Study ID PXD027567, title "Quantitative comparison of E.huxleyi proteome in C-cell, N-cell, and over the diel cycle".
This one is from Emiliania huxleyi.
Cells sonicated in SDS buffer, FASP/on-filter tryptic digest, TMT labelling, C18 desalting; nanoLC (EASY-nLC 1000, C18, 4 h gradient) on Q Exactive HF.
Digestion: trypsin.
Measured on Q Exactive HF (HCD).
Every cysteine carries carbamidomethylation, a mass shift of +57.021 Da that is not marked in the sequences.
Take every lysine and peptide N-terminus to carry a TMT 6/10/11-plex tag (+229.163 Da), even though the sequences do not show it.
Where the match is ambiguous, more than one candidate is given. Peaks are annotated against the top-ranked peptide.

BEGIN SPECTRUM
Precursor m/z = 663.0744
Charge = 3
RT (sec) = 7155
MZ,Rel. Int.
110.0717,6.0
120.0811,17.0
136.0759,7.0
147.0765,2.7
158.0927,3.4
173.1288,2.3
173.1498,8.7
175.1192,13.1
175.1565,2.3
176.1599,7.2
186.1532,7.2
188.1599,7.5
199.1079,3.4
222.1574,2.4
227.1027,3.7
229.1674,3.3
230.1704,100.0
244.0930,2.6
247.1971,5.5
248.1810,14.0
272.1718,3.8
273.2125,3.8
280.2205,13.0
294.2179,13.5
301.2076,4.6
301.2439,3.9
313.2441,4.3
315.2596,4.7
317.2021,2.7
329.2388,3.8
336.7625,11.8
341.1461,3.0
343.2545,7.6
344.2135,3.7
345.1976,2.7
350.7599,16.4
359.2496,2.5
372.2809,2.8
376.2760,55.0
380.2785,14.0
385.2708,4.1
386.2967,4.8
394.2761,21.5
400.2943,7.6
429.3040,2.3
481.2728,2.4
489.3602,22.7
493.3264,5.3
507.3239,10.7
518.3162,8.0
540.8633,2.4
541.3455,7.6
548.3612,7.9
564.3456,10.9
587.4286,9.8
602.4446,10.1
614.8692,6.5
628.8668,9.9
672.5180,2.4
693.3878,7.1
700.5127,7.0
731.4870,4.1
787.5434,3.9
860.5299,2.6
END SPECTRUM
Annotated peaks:
mz,ion
376.2760,y1 +K
489.3602,y2 +L
602.4446,y3 +L
731.4870,y4 +E
860.5299,y5 +E
587.4286,b1 +K
294.2179,b1^2+
700.5127,b2 +L
350.7599,b2^2+
787.5434,b3 +S
394.2761,b3^2+
507.3239,b5^2+ +PE
564.3456,b6^2+ +N
628.8668,b7^2+ +E
693.3878,b8^2+ +E
359.2496,y1-17
385.2708,b3-18^2+
672.5180,a2
341.1461,int PEN
230.1704,cleaved tag
Match: KLSPENEELLK
Chance of being right: 99%
Chemical formula: C81[13C]12H158N17[15N]3O26
Calculated monoisotopic mass: 1986.1970 Da